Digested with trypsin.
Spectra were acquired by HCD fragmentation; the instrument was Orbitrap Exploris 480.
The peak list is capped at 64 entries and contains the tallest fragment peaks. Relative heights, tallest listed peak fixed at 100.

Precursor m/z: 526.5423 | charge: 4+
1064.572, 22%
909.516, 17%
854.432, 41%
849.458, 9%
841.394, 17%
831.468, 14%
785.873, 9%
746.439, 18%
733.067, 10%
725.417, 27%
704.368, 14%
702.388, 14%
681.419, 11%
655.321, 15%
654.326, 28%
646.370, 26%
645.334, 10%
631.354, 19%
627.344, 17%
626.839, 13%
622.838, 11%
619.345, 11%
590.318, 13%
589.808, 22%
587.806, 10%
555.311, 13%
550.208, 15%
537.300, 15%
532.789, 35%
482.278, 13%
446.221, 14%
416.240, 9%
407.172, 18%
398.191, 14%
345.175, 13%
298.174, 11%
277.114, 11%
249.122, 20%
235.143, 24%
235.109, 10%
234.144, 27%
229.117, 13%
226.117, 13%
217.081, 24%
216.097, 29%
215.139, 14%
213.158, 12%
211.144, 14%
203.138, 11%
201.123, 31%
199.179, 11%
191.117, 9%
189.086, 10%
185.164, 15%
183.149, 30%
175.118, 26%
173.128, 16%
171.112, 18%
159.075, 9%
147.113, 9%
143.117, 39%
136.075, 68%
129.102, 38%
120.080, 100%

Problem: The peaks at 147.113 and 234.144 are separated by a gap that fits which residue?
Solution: The match is serine (S): gap 87.031, residue mass 87.032.

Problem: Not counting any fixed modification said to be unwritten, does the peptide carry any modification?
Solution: None to report.

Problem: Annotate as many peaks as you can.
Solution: 147.113 y1; 234.144 y2; 446.221 y4; 654.326 y6; 854.432 y8; 1064.572 y10; 532.789 y10++; 831.468 y16++; 345.175 b3; 555.311 b5; 725.417 b7; 129.102 y1-H2O; 587.806 y11-H2O++; 226.117 b2-H2O; 537.300 b5-H2O; 298.174 PIS internal

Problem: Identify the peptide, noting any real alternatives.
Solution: DKTPLLGVSQPISLAHPDSK
Assignment confidence: confident, 99%
Runners-up: nothing close

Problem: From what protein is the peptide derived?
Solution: Poly(A) polymerase (pap-1, Q9U2P3), residues 7 to 26.

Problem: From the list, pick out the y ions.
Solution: y1, y2, y4, y6, y8, y10 and y16.